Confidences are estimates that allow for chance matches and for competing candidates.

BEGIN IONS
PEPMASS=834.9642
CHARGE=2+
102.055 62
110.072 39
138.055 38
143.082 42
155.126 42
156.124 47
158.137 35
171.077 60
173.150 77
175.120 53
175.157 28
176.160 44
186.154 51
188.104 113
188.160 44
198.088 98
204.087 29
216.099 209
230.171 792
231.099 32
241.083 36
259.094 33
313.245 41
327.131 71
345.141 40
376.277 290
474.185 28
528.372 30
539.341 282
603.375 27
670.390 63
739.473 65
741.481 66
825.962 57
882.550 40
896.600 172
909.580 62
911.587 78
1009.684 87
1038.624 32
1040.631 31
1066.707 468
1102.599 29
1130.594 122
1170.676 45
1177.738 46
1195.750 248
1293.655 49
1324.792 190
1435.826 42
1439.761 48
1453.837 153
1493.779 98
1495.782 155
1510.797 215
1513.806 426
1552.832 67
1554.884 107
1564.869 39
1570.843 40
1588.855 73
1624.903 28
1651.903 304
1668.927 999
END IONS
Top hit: NTEEEGLK(tmt)YK(tmt)
Posterior probability: 0.99
Calculated monoisotopic mass: 1667.9136 Da | Error: +0.2 ppm | Intensity explained: 63% | Measured neutral mass: 1667.914 Da
Annotation:
m/z 376.277: y1
m/z 539.341: y2
m/z 896.600: y3
m/z 1009.684: y4
m/z 1066.707: y5
m/z 1195.750: y6
m/z 1324.792: y7
m/z 1453.837: y8
m/z 1554.884: y9
m/z 216.099: b2
m/z 345.141: b3
m/z 474.185: b4
m/z 1130.594: b8
m/z 1293.655: b9
m/z 1177.738: y6-H2O
m/z 1435.826: y8-H2O
m/z 198.088: b2-H2O
m/z 327.131: b3-H2O
m/z 188.104: a2
m/z 1102.599: a8
m/z 825.962: p-H2O(2+)
m/z 1668.927: p
m/z 528.372: internal GLK(tmt)
m/z 102.055: immonium E
m/z 230.171: whole tag

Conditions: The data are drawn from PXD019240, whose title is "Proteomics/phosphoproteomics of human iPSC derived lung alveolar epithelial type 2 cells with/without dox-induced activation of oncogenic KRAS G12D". The sample under study is from Homo sapiens. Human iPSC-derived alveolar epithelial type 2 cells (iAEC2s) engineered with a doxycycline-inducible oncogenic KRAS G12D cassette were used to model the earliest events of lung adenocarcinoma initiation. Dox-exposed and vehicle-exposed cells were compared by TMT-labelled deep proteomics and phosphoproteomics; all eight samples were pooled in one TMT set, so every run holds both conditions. Sample details: strain: iPSC line with NKX2-1 GFP and SFTPC tdTomato reporters; material: iPSC-derived alveolar epithelial type 2 cells; genotype: doxycycline-inducible KRAS G12D in AAVS1; extract: whole proteome; tmt mix: doxycycline vs vehicle. Cleaved with trypsin. The experiment used Q Exactive HF-X as its mass spectrometer. The software merged each recognised isotope cluster into one peak at charge 1.